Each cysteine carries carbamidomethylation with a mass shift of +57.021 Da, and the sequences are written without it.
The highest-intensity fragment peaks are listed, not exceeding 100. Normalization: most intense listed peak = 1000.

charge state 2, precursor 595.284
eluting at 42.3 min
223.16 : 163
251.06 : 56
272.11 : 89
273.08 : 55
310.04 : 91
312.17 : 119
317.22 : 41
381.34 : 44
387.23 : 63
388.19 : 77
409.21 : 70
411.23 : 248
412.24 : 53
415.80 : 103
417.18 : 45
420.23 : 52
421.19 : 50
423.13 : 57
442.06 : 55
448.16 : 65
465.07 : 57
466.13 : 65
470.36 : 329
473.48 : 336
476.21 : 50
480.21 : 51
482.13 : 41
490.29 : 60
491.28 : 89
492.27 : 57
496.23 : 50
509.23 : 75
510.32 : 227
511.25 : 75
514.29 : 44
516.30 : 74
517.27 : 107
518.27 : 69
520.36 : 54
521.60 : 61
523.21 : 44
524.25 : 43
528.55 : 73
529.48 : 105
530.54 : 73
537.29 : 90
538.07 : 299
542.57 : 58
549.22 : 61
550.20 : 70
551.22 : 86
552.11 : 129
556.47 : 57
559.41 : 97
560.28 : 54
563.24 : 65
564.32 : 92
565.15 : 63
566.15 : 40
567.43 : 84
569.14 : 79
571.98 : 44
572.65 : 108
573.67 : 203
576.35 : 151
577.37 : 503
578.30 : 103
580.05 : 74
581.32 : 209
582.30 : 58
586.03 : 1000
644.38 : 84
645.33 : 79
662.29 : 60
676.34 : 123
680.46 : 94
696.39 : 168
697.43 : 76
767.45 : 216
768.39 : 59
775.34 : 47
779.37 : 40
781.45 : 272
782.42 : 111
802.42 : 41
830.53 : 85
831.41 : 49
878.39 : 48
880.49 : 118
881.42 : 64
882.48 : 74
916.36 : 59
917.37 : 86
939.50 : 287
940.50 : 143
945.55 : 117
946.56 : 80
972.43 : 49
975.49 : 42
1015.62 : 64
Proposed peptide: SYGDADAVVHR (99%)
Elemental formula: C50H76N16O18
Monoisotopic mass: 1188.5523 Da
Intensity explained: 37%
Backbone bonds with an ion: 8 of 10
Marked peaks:
ion	m/z
a2	223.16
b2	251.06
y2	312.17
y3	411.23
y3 iso1	412.24
b4	423.13
y9^2+	470.36
b5-H2O	476.21
y4	510.32
y4 iso1	511.25
y5-NH3	564.32
y5	581.32
y5 iso1	582.30
precursor-H2O^2+	586.03
b7-H2O	662.29
y6	696.39
y6 iso1	697.43
y7	767.45
y7 iso1	768.39
b8	779.37
b9	878.39
y8	882.48
y9	939.50
y9 iso1	940.50

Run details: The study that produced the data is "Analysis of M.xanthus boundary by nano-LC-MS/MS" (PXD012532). The sample originates from Myxococcus xanthus DK 1622. Sample conditions: strain: DK1622; material: colony cells from interaction zone; medium: CTT agar (1.5%); pairing: wild type with wild type (non-boundary); genotype: wild type. The digest was prepared with trypsin. Tandem mass spectra were obtained on LTQ Orbitrap Velos by means of CID fragmentation. MS2 resolution: low (0.5 m/z tolerance).